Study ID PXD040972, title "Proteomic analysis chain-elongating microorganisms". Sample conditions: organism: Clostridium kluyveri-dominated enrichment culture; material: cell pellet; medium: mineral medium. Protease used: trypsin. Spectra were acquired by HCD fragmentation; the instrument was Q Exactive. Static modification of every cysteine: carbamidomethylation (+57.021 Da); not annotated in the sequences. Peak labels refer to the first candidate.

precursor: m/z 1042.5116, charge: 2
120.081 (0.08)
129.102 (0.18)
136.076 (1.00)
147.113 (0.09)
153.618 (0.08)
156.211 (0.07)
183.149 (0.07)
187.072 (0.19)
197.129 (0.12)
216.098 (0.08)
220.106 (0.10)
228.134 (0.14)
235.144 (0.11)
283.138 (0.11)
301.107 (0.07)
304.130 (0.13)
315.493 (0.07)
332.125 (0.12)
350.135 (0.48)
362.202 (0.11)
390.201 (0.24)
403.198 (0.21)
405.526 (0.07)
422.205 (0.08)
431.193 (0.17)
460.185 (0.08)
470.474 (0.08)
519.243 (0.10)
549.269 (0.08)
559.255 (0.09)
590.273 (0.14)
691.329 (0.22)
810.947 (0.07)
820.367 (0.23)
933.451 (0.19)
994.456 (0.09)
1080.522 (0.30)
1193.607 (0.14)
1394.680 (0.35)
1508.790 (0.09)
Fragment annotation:
m/z 147.11: y1
m/z 390.20: y3
m/z 519.24: y4
m/z 590.27: y5
m/z 691.33: y6
m/z 820.37: y7
m/z 933.45: y8
m/z 1080.52: y9
m/z 1193.61: y10
m/z 1394.68: y12
m/z 187.07: b2
m/z 350.14: b3
m/z 129.10: y1-H2O
m/z 332.13: b3-H2O
m/z 431.19: b4-H2O
m/z 559.26: b5-H2O
m/z 228.13: VQ internal
m/z 120.08: imm. F
m/z 136.08: imm. Y
Best candidate: EGYVQISNIFLETAENEK (0.99)
Mods: none
Formula: C92H142N22O33
Theoretical neutral mass: 2083.0110 Da